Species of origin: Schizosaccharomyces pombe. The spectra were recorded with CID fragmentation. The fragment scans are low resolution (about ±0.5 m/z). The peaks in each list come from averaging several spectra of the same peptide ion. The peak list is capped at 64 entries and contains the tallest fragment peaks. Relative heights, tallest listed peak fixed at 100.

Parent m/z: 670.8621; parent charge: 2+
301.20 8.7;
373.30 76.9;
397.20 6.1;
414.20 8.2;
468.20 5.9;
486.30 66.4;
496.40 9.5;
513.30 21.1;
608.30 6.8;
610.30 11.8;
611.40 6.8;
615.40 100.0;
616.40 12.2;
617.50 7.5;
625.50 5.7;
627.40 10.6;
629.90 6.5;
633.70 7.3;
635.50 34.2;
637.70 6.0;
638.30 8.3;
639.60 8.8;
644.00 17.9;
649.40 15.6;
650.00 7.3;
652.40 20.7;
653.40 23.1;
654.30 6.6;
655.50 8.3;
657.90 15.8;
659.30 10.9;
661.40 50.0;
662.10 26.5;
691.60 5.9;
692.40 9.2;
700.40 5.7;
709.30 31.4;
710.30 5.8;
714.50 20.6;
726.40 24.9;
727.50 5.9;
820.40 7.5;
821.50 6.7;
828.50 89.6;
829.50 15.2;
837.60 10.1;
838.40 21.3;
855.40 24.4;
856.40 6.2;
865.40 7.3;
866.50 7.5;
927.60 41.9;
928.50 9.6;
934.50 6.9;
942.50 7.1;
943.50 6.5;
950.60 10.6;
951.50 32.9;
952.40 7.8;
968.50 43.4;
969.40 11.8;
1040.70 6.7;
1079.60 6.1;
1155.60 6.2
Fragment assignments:
* 373.30 = y3+ +PTR
* 486.30 = y4+ +L
* 615.40 = y5+ +E
* 714.50 = y6+ +V
* 828.50 = y7+ +N
* 927.60 = y8+ +V
* 1040.70 = y9+ +L
* 1155.60 = y10+ +D
* 635.50 = y11++ +N
* 301.20 = b3+ +AND
* 414.20 = b4+ +L
* 513.30 = b5+ +V
* 627.40 = b6+ +N
* 726.40 = b7+ +V
* 855.40 = b8+ +E
* 968.50 = b9+ +L
* 397.20 = b4-NH3+
* 496.40 = b5-NH3+
* 610.30 = b6-NH3+
* 838.40 = b8-NH3+
* 950.60 = b9-H2O+
* 951.50 = b9-NH3+
* 661.40 = precursor-H2O++
* 616.40 = y5+ M+1
* 727.50 = b7+ M+1
* 829.50 = y7+ M+1
* 856.40 = b8+ M+1
* 928.50 = y8+ M+1
* 952.40 = b9-NH3+ M+1
* 969.40 = b9+ M+1
Call: ANDLVNVELPTR
How sure: 0.99
Mods: none | Molecular formula: C57H97N17O20 | Calculated monoisotopic mass: 1339.7096 Da | Explained intensity: 70% | Bond coverage: 9 of 11